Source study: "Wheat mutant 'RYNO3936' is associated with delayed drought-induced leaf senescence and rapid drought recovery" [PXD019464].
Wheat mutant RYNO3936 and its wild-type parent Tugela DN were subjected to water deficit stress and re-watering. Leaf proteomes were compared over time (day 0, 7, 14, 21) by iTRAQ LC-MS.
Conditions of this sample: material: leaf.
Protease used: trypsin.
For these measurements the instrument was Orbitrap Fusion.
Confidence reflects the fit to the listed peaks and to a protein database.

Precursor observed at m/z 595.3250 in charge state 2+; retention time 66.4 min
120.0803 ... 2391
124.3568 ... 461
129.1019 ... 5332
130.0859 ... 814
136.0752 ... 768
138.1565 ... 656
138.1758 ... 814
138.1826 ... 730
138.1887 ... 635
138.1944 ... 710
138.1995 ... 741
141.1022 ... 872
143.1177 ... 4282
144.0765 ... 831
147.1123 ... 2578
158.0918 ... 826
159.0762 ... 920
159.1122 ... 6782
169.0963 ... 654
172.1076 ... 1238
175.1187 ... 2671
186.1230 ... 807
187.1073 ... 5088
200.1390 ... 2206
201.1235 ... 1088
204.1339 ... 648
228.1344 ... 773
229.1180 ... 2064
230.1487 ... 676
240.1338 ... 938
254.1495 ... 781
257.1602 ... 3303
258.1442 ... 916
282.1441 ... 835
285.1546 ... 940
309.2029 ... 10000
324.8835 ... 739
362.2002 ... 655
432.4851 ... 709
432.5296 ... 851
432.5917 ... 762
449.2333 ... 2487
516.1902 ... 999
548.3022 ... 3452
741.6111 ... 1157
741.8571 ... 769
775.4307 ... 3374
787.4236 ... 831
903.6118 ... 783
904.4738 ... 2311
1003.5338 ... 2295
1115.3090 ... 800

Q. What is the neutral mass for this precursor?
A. Applying (m/z − 1.00728) × 2 yields 1188.635 Da.

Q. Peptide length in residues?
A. Number of residues: 11.

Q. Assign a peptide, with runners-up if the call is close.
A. SVVENLVSNTK (very strong)

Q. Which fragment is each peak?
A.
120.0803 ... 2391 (unassigned)
124.3568 ... 461 (unassigned)
129.1019 ... 5332 (y1-H2O)
130.0859 ... 814 (y1-NH3)
136.0752 ... 768 (unassigned)
138.1565 ... 656 (unassigned)
138.1758 ... 814 (unassigned)
138.1826 ... 730 (unassigned)
138.1887 ... 635 (unassigned)
138.1944 ... 710 (unassigned)
138.1995 ... 741 (unassigned)
141.1022 ... 872 (unassigned)
143.1177 ... 4282 (unassigned)
144.0765 ... 831 (unassigned)
147.1123 ... 2578 (y1)
158.0918 ... 826 (unassigned)
159.0762 ... 920 (unassigned)
159.1122 ... 6782 (a2)
169.0963 ... 654 (b2-H2O)
172.1076 ... 1238 (unassigned)
175.1187 ... 2671 (unassigned)
186.1230 ... 807 (unassigned)
187.1073 ... 5088 (b2)
200.1390 ... 2206 (unassigned)
201.1235 ... 1088 (unassigned)
204.1339 ... 648 (unassigned)
228.1344 ... 773 (unassigned)
229.1180 ... 2064 (unassigned)
230.1487 ... 676 (y2-H2O)
240.1338 ... 938 (unassigned)
254.1495 ... 781 (unassigned)
257.1602 ... 3303 (unassigned)
258.1442 ... 916 (unassigned)
282.1441 ... 835 (unassigned)
285.1546 ... 940 (unassigned)
309.2029 ... 10000 (unassigned)
324.8835 ... 739 (unassigned)
362.2002 ... 655 (y3)
432.4851 ... 709 (unassigned)
432.5296 ... 851 (unassigned)
432.5917 ... 762 (unassigned)
449.2333 ... 2487 (y4)
516.1902 ... 999 (unassigned)
548.3022 ... 3452 (y5)
741.6111 ... 1157 (unassigned)
741.8571 ... 769 (unassigned)
775.4307 ... 3374 (y7)
787.4236 ... 831 (unassigned)
903.6118 ... 783 (unassigned)
904.4738 ... 2311 (y8)
1003.5338 ... 2295 (y9)
1115.3090 ... 800 (unassigned)

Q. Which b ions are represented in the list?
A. b2.

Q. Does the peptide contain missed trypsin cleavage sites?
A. It has none.

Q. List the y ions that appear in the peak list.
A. y1, y3, y4, y5, y7, y8 and y9.

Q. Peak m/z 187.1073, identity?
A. The annotation at m/z 187.1073 is b2, which stands for the first 2 residues (SV), charge 1+.